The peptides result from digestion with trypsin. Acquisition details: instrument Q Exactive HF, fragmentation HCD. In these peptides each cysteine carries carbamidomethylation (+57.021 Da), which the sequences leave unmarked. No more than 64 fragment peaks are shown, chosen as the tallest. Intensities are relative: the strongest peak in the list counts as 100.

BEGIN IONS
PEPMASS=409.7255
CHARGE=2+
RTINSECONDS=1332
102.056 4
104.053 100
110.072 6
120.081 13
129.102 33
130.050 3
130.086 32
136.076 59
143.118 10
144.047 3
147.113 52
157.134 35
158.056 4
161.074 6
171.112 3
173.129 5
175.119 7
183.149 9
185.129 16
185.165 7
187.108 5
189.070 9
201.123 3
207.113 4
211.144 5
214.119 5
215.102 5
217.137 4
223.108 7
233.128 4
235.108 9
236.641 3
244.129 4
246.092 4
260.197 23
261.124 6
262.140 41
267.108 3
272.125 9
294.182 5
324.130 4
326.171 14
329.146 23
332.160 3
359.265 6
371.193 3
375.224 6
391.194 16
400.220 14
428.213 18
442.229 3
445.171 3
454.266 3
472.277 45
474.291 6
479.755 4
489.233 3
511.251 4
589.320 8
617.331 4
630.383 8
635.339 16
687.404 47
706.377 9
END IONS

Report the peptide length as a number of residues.
8 amino acid residues.

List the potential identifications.
1. MGGVDVIK (confidence 99%)

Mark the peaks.
104.053: imm M
129.102: y_1-H2O
130.086: y_1-NH3
147.113: y_1
161.074: a_2
189.070: b_2
214.119: internal-GGV
246.092: b_3
260.197: y_2
272.125: internal-GVD
329.146: internal-GGVD
359.265: y_3
371.193: internal-GVDV
474.291: y_4
630.383: y_6
687.404: y_7

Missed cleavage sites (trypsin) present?
None were missed.